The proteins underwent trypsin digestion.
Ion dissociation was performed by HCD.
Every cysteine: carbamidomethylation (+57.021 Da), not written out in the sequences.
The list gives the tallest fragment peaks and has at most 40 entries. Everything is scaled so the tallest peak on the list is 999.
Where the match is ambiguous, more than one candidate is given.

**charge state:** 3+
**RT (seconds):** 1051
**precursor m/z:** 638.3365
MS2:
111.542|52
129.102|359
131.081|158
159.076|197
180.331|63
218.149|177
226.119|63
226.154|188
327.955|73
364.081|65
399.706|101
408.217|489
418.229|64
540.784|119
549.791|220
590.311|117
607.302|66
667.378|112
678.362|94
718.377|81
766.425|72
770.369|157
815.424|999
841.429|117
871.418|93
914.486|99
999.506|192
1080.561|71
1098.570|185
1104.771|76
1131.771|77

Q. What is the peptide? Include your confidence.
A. SASSPKPDTKVPQATAEAK (prob. 0.99)

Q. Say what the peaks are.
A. 218.149 (y2), 418.229 (y4), 590.311 (y6), 718.377 (y7), 815.424 (y8), 408.217 (y8²⁺), 914.486 (y9), 678.362 (y13²⁺), 159.076 (b2), 770.369 (b8), 871.418 (b9), 999.506 (b10), 1098.570 (b11), 549.791 (b11²⁺), 129.102 (y1-H2O), 399.706 (y8-NH3²⁺), 1080.561 (b11-H2O), 540.784 (b11-H2O²⁺), 131.081 (a2), 226.119 (int PQ), 226.154 (int PK), 667.378 (int PKPDTK)